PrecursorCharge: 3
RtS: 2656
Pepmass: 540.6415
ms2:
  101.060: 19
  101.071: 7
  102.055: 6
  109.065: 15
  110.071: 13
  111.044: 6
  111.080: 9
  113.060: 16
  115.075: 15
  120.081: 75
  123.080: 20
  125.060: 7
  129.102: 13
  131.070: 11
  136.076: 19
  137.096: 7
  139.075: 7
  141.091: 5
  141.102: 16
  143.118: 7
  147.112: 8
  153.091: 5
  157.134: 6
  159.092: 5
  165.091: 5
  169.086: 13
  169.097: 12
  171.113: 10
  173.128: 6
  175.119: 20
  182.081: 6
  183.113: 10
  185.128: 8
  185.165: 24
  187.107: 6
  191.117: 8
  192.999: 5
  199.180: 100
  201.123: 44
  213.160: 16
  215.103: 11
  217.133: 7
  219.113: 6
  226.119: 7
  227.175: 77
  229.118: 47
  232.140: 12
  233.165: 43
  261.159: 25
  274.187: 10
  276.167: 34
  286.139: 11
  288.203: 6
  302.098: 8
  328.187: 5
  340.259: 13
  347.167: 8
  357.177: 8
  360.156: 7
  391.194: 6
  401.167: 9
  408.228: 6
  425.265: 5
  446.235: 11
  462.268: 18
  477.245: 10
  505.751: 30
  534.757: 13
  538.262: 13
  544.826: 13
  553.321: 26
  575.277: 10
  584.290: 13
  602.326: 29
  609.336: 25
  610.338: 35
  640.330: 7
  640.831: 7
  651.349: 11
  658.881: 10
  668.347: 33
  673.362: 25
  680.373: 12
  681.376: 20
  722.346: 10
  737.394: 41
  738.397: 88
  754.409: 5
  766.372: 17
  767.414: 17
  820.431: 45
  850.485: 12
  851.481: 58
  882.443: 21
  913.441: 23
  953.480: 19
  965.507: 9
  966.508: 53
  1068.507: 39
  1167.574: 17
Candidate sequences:
* IILLVDADVDGAHIR: 0.99
Modified residues: none | Elemental formula: C72H122N20O22 | Theoretical neutral mass: 1618.9043 Da | Precursor mass error: -1.0 ppm | Bonds covered: 12 of 14 | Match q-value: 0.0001
Annotation: immonium H at 110.07 | y1 at 175.12 | a2 at 199.18 | b2 at 227.18 | internal VDA at 286.14 | y2 at 288.20 | internal DAD at 302.10 | internal LVD at 328.19 | b3 at 340.26 | internal VDAD at 401.17 | y3 at 425.27 | y9^2+ at 477.25 | y10^2+ at 534.76 | y5 at 553.32 | y11^2+ at 584.29 | y12^2+ at 640.83 | y6 at 668.35 | y7 at 767.41 | y8 at 882.44 | y9 at 953.48 | y10 at 1068.51 | y11 at 1167.57

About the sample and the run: The digesting enzyme was trypsin. Spectra from Orbitrap Exploris 480, fragmentation method HCD.